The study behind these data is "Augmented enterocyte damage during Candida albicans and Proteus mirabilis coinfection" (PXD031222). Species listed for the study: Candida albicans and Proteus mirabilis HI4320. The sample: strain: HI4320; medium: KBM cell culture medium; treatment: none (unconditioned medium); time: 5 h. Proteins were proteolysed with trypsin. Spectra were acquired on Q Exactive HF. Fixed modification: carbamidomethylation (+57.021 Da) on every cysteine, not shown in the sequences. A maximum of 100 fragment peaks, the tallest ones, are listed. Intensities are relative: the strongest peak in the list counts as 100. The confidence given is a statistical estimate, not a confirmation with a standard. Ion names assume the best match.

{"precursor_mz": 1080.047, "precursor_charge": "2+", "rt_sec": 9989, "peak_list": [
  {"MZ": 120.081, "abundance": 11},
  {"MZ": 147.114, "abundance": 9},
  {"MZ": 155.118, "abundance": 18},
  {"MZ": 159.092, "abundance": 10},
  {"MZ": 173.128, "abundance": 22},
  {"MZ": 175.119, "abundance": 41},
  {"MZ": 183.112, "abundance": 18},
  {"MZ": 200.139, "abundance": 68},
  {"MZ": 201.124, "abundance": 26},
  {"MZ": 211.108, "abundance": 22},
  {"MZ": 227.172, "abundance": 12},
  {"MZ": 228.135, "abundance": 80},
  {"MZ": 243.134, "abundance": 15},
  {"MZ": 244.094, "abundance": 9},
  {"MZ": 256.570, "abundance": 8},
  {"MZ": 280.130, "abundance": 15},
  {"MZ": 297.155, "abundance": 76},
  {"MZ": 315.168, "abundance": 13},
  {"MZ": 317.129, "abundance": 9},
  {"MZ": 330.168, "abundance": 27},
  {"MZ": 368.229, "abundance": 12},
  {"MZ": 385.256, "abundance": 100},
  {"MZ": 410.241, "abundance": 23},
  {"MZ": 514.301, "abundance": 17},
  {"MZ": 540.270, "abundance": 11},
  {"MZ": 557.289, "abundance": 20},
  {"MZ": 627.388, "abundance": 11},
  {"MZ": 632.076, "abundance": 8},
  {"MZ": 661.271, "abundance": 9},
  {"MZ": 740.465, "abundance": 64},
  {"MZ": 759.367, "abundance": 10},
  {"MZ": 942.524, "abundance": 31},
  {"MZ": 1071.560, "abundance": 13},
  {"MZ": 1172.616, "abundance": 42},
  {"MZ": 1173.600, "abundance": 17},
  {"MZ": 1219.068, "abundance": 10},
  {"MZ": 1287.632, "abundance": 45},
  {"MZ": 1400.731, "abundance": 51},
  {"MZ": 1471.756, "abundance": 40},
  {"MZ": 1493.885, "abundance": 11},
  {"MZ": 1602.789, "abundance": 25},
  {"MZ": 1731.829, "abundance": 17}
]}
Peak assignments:
* 175.119 = y1 +R
* 385.256 = y3 +PL
* 514.301 = y4 +E
* 627.388 = y5 +L
* 740.465 = y6 +L
* 942.524 = y8 +SD
* 1071.560 = y9 +E
* 1172.616 = y10 +T
* 1287.632 = y11 +D
* 1400.731 = y12 +I
* 1471.756 = y13 +A
* 1602.789 = y14 +M
* 1731.829 = y15 +E
* 228.135 = b2 +NL
* 315.168 = b3 +S
* 557.289 = b5 +LE
* 759.367 = b7 +MA
* 368.229 = y3-NH3
* 211.108 = b2-NH3
* 297.155 = b3-H2O
* 410.241 = b4-H2O
* 540.270 = b5-NH3
* 200.139 = a2
* 173.128 = LS-CO internal
* 183.112 = LS-H2O internal
* 201.124 = LS internal
* 243.134 = LE internal
* 330.168 = SLE internal
Putative peptide: NLSLEMAIDTESDLLEPLR
Probability: 0.99
Not ruled out: nothing close
Mods: none | Chemical formula: C92H155N23O34S | Theoretical neutral mass: 2158.0828 Da | Share of listed intensity explained: 86% | Cleavages seen: 15 of 18 | Protein match: RNase adapter protein RapZ (rapZ, Q9ZA87) | Protein positions: 110-128 | Taxon: Proteus mirabilis | Order taken from the database: N1-L2, S12-D13, P17-L18